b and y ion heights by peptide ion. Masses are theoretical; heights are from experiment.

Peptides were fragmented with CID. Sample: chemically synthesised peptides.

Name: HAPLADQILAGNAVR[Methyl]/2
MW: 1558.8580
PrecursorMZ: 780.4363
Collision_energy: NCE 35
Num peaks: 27
288.20 10 y2
359.24 20 y3
419.24 20 b4
473.28 20 y4
490.28 40 b5
530.30 170 y5
601.34 150 y6
605.30 110 b6
627.86 10 y12++
636.84 20 b13++
676.39 719 y13++
711.91 200 y14++
714.43 230 y7
733.36 40 b7
827.51 90 y8
846.45 90 b8
955.57 210 y9
959.53 80 b9
1030.57 90 b10
1070.60 150 y10
1087.59 10 b11
1141.63 110 y11
1254.72 30 y12
1272.67 10 b13
1351.77 999 y13
1371.74 40 b14
1422.81 20 y14

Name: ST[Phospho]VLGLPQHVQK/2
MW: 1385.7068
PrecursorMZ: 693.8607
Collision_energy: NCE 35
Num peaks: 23
275.17 30 y2
368.12 30 b3
374.24 30 y3
425.25 50 y7++
453.76 20 y8++
481.21 30 b4
507.24 60 b9++
510.30 120 y9++
511.30 70 y4
538.23 40 b5
556.78 40 b10++
559.84 220 y10++
620.81 30 b11++
639.36 20 y5
650.34 20 y11++
651.31 30 b6
736.41 999 y6
849.49 60 y7
906.52 270 y8
1013.48 20 b9
1019.60 110 y9
1112.55 30 b10
1240.61 40 b11

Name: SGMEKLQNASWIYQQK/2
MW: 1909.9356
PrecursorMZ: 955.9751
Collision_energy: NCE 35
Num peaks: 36
275.17 50 y2
276.10 20 b3
403.23 110 y3
405.14 180 b4
444.72 10 b8++
480.23 20 b9++
533.24 160 b5
566.29 879 y4
569.29 20 y9++
633.32 20 y10++
646.32 539 b6
673.33 20 b12++
679.38 649 y5
689.86 20 y11++
753.91 509 y12++
754.86 80 b13++
774.38 400 b7
818.89 230 b14++
865.46 539 y6
882.92 140 b15++
883.95 200 y14++
888.42 210 b8
912.46 180 y15++
959.46 70 b9
1023.53 470 y8
1046.49 180 b10
1137.57 999 y9
1232.57 330 b11
1265.63 839 y10
1345.66 879 b12
1378.71 989 y11
1506.81 100 y12
1508.72 380 b13
1635.85 30 y13
1636.78 260 b14
1764.84 60 b15

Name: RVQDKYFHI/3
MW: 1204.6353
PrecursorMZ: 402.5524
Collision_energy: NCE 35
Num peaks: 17
128.59 40 b2++
132.10 50 y1
256.18 60 b2
269.16 80 y2
290.15 50 y4++
314.18 20 b5++
354.20 120 y5++
384.24 160 b3
395.71 30 b6++
416.23 60 y3
469.25 130 b7++
499.26 240 b4
525.27 20 y8++
537.78 999 b8++
579.29 140 y4
627.36 50 b5
707.39 10 y5

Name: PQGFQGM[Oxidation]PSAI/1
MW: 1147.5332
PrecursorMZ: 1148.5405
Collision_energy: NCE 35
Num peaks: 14
387.22 163 y4
430.21 163 b4
534.26 245 y5
558.27 673 b5
591.28 20 y6
615.29 265 b6
719.34 102 y7
762.32 999 b7
859.38 245 b8
866.41 102 y8
923.43 367 y9
946.41 163 b9
1017.45 714 b10
1051.49 41 y10

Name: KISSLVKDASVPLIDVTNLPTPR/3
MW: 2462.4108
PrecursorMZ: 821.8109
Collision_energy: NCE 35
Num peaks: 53
272.17 50 y2
329.22 20 b3
373.22 50 y3
378.75 20 b7++
399.73 20 y7++
416.25 60 b4
436.27 20 b8++
449.26 20 y8++
470.27 589 y4
471.78 40 b9++
506.77 40 y9++
515.30 40 b10++
529.33 100 b5
563.32 50 y10++
564.83 230 b11++
583.36 220 y5
613.36 50 b12++
628.40 180 b6
668.39 999 y12++
669.90 330 b13++
697.40 340 y6
717.92 190 y13++
726.45 470 b14++
756.50 160 b7
761.44 140 y14++
783.96 350 b15++
796.95 140 y15++
798.45 709 y7
833.49 90 b16++
854.47 60 y16++
871.52 100 b8
884.02 170 b17++
897.52 250 y8
918.51 80 y17++
941.04 340 b18++
942.56 150 b9
968.05 50 y18++
997.58 969 b19++
1012.54 629 y9
1024.59 80 y19++
1029.59 70 b10
1046.11 170 b20++
1068.11 60 y20++
1096.63 160 b21++
1111.62 260 y21++
1125.63 270 y10
1128.66 779 b11
1168.17 420 y22++
1225.72 20 b12
1238.71 50 y11
1335.76 250 y12
1338.80 40 b13
1451.88 20 b14

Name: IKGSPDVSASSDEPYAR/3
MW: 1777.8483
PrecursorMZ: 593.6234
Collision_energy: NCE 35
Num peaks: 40
175.12 15 y1
242.19 29 b2
246.16 59 y2
253.64 147 y4++
349.20 29 b7++
375.67 29 y6++
386.24 59 b4
392.71 44 b8++
409.22 73 y3
419.19 176 y7++
428.23 162 b9++
462.71 279 y8++
471.75 147 b10++
483.29 29 b5
498.23 59 y9++
506.27 999 y4
515.26 162 b11++
541.74 191 y10++
572.78 588 b12++
598.32 44 b6
635.31 323 y5
637.30 617 b13++
648.79 15 y12++
685.83 29 b14++
697.39 309 b7
740.83 15 y14++
750.34 455 y6
767.36 44 b15++
769.34 59 y15++
784.42 147 b8
802.88 88 b16++
837.37 323 y7
855.46 220 b9
924.41 338 y8
942.49 73 b10
995.44 44 y9
1029.52 29 b11
1082.47 29 y10
1144.55 29 b12
1273.59 44 b13